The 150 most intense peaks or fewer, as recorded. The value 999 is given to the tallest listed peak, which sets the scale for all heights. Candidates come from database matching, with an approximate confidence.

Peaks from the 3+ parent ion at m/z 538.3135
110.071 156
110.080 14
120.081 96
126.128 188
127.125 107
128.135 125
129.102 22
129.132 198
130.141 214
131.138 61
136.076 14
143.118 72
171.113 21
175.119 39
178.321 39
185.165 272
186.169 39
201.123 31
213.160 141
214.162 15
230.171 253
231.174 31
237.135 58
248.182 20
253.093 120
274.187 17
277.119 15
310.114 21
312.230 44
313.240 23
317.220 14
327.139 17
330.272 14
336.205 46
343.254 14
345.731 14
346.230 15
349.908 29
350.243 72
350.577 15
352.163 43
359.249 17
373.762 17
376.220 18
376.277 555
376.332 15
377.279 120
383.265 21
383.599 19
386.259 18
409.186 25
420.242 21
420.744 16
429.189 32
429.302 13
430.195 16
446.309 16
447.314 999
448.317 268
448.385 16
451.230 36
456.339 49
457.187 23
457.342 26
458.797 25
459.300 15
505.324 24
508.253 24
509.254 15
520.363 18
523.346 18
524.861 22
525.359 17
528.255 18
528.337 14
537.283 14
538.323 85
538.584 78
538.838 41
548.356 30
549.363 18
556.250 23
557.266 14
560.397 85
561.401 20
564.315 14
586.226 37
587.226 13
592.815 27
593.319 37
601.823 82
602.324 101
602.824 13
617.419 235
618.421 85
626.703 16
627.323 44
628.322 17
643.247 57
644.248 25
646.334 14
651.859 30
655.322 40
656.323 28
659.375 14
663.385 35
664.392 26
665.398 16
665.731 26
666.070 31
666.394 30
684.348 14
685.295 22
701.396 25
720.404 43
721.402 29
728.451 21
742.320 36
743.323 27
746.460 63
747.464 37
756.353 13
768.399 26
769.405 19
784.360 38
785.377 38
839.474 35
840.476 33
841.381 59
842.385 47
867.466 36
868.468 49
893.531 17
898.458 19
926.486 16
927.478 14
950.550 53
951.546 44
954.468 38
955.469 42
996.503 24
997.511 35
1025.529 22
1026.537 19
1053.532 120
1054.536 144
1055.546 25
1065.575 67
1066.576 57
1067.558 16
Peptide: VLVVHDGFEGLAK[TMT6plex] (confidence 99%)
Modifications: a TMT 6/10/11-plex tag on K13
Precursor error: -0.0 ppm
Share of listed intensity explained: 73%
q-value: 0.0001
Source protein: ATP-dependent 6-phosphofructokinase, muscle type (PFKM, P08237)
Measured neutral mass: 1611.919 Da
Assignments: 376.277 y1, 447.314 y2, 560.397 y3, 617.419 y4, 746.460 y5, 893.531 y6, 950.550 y7, 1065.575 y8, 601.823 y9++, 213.160 b2, 312.230 b3, 548.356 b5, 663.385 b6, 720.404 b7, 867.466 b8, 1053.532 b10, 359.249 y1-NH3, 429.302 y2-H2O, 728.451 y5-H2O, 592.815 y9-H2O++, 185.165 a2, 520.363 a5, 839.474 a8, 143.118 internal GL-CO, 171.113 internal GL, 237.135 internal VH, 253.093 internal HD, 277.119 internal FE, 310.114 internal HDG, 336.205 internal VVH, 352.163 internal VHD, 409.186 internal VHDG, 451.230 internal VVHD, 457.187 internal HDGF, 110.071 H immonium, 120.081 F immonium, 230.171 cleaved tag, 126.128 reporter, 127.125 reporter, 128.135 reporter, 129.132 reporter, 130.141 reporter, 131.138 reporter, 186.169 a2 M+1, 214.162 b2 M+1, 231.174 cleaved tag M+1, 377.279 y1 M+1, 448.317 y2 M+1, 549.363 b5 M+1, 561.401 y3 M+1, 593.319 y9-H2O++ M+1, 602.324 y9++ M+1, 602.824 y9++ M+2, 618.421 y4 M+1, 664.392 b6 M+1, 665.398 b6 M+2, 721.402 b7 M+1, 747.464 y5 M+1, 840.476 a8 M+1, 951.546 y7 M+1, 1054.536 b10 M+1, 1055.546 b10 M+2, 1066.576 y8 M+1

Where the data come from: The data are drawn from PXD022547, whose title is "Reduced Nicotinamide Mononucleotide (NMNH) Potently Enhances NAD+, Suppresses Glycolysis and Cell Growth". The sample originates from Homo sapiens. Conditions of this sample: material: cultured cells. Digestion: trypsin. MS instrument: Orbitrap Fusion Lumos | fragmentation: HCD.